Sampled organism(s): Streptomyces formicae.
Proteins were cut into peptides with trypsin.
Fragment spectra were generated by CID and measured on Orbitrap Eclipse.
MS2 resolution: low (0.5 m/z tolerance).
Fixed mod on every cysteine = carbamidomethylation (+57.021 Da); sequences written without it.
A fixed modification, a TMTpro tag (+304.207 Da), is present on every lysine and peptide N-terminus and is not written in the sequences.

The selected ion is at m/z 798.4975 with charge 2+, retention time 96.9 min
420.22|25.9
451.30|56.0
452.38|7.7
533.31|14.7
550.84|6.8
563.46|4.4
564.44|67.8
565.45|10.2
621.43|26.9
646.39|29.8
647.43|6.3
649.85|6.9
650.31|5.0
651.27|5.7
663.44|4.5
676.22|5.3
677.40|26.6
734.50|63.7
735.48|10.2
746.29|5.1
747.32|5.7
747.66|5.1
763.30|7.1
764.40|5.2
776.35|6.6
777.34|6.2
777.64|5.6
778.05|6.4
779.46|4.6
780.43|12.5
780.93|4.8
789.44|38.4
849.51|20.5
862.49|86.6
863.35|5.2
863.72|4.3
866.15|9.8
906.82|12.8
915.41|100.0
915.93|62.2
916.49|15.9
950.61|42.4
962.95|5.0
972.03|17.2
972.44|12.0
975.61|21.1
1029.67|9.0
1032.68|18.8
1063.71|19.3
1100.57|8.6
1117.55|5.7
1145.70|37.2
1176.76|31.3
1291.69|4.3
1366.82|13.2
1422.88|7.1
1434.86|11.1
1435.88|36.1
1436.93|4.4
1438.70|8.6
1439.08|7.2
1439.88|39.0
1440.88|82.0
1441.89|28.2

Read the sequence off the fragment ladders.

From precursor m/z 798.4975 and charge 2+, the neutral mass comes to 1594.980 Da.

y series (read from the C-terminus; start 19.018, water plus a proton):
y1 451.30: +432.28 = K(+304.21)
y2 564.44: +113.14 = L/I
y3 621.43: +56.99 = G
y4 734.50: +113.07 = L/I
y5 849.51: +115.01 = D
y6 950.61: +101.10 = T
y7 1063.71: +113.10 = L/I
y8 1176.76: +113.05 = L/I
Last y ion to MH+: 419.23 = D with the terminal +304.21

With a proton (1.007) as the starting point, the b ladder from the N-terminus reads:
b1 420.22: +419.21 = D with the terminal +304.21
b2 533.31: +113.09 = L/I
b3 646.39: +113.08 = L/I
b4 747.32: +100.93 = T
b5 862.49: +115.17 = D
b6 975.61: +113.12 = L/I
b7 1032.68: +57.07 = G
b8 1145.70: +113.02 = L/I
From the end of the b ladder to the whole peptide (MH+, less water): 432.28 = K(+304.21)

DLLTDLGLK is the matched peptide, and its calculated mass is 1594.979 Da. Caveat: nothing in these steps tells L from I.

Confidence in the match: almost certain
Fragment assignments: 420.22 b1 | 451.30 y1 | 452.38 y1 M+1 | 533.31 b2 | 564.44 y2 | 565.45 y2 M+1 | 621.43 y3 | 646.39 b3 | 647.43 b3 M+1 | 734.50 y4 | 735.48 y4 M+1 | 747.32 b4 | 789.44 p-H2O(2+) | 849.51 y5 | 862.49 b5 | 863.35 b5 M+1 | 950.61 y6 | 975.61 b6 | 1032.68 b7 | 1063.71 y7 | 1145.70 b8 | 1176.76 y8